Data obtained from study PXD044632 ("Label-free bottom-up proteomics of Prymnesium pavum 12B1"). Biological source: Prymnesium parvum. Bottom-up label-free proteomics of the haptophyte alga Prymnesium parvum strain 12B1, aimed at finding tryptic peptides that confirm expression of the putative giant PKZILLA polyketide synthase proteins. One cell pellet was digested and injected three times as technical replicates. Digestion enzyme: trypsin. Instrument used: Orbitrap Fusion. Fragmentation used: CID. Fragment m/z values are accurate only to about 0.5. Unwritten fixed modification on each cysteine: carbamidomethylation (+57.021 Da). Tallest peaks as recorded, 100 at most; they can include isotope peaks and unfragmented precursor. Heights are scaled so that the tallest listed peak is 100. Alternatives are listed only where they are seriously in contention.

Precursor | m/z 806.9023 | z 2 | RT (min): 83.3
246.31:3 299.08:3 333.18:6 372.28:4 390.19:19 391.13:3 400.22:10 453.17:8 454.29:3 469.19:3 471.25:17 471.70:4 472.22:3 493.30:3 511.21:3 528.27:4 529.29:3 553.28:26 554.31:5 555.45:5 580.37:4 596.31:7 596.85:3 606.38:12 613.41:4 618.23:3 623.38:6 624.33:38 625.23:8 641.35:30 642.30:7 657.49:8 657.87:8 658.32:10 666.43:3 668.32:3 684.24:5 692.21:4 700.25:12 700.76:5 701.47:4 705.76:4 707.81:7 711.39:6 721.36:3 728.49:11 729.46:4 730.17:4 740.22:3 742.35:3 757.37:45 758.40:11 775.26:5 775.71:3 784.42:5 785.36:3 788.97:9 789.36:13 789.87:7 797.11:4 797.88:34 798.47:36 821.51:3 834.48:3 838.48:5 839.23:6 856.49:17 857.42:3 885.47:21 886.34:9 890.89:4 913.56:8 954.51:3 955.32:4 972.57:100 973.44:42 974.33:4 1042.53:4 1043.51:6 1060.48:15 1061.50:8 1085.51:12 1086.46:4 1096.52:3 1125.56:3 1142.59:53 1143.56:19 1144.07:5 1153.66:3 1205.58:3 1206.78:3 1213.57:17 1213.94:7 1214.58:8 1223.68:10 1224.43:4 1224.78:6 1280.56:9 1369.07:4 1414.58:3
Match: ATNLAGISQGFYGSAR [very strong]
Modifications: none
Formula: C70H109N21O23
Precursor mass error: -6.5 ppm
Matched intensity: 70%
Bond coverage: 10 of 15
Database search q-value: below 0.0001
Species: Prymnesium parvum
Measured neutral mass: 1611.790 Da
Peak identities:
972.57	y9+
1142.59	y11+
757.37	y7+
973.44	y9+ iso1
624.33	b7-NH3+
797.88	parent-H2O++
641.35	b7+
553.28	y5+
885.47	y8+
1143.56	y11+ iso1
390.19	y4+
856.49	b9+
471.25	b5+
1213.57	y12+
1060.48	b11+
700.25	y6+
1085.51	y10+
758.40	y7+ iso1
728.49	b8+
1223.68	b12+
400.22	b4+
1280.56	b13+
886.34	y8+ iso1
913.56	b10+
1061.50	b11+ iso1
625.23	b7-NH3+ iso1
453.17	b5-H2O+
642.30	b7+ iso1
1043.51	b11-NH3+
333.18	y3+
623.38	b7-H2O+
711.39	b8-NH3+
838.48	b9-H2O+
554.31	y5+ iso1
1086.46	y10+ iso1
1042.53	b11-H2O+
729.46	b8+ iso1
528.27	b6+
613.41	a7+
511.21	b6-NH3+
857.42	b9+ iso1
1125.56	y11-NH3+
1205.58	b12-H2O+
954.51	y9-H2O+
391.13	y4+ iso1